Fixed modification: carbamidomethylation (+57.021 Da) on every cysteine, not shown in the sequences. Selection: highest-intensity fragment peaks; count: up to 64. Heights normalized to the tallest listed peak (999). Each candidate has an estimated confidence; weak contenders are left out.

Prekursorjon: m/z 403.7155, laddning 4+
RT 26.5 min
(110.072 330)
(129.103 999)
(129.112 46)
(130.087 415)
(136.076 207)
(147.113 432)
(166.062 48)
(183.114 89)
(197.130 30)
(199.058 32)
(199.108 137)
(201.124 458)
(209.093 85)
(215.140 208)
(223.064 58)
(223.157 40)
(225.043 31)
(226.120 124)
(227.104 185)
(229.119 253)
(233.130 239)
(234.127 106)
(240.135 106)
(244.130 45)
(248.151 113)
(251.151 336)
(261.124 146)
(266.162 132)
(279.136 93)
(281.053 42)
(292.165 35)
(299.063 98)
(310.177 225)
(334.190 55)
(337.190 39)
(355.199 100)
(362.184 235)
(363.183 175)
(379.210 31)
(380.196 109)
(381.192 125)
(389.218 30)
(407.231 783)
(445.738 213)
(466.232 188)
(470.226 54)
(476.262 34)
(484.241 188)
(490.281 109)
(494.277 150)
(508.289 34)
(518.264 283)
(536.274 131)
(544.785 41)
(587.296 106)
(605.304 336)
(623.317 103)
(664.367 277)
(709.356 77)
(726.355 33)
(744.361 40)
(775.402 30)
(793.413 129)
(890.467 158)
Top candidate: VELHKN[Deamidated]PEKEPYK
Confidence: 98%
Other contenders: n/a
Modified residues: deamidation on N6
Molecular formula: C73H114N18O23
Precursor error: +1.5 ppm
Cleavages seen: 9 of 12
Protein match: KIF-binding protein (KIFBP, Q96EK5)
Species: Homo sapiens
Neutral mass: 1610.833 Da
Ions assigned: y1-H2O at 129.103, y3 at 407.231, a2 at 201.124, y1 at 147.113, y1-NH3 at 130.087, internal LH at 251.151, Imm-H at 110.072, y4-H2O at 518.264, y5 at 664.367, b2 at 229.119, internal PY-CO at 233.130, internal ELH-H2O at 362.184, y2 at 310.177, y7²⁺ at 445.738, Imm-Y at 136.076, b8-NH3²⁺ at 466.232, internal PEKE at 484.241, internal PE at 227.104, y7 at 890.467, internal LHKN[Deamidated] at 494.277, internal PY at 261.124, internal PE-CO at 199.108, internal HK at 266.162, y4 at 536.274, y6 at 793.413, internal HKN[Deamidated] at 381.192, internal ELH at 380.196, b4²⁺ at 240.135, internal PEK at 355.199, internal PE-H2O at 209.093, internal KN[Deamidated]PE at 470.226, internal KN[Deamidated] at 244.130, internal LH-CO at 223.157, internal PEKEPY at 744.361, internal PEK-H2O at 337.190, y2-H2O at 292.165, internal ELHK at 508.289, y3-H2O at 389.218, y6-H2O at 775.402

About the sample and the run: The sample was prepared from Homo sapiens. Digested with trypsin. Peptides were fragmented with HCD.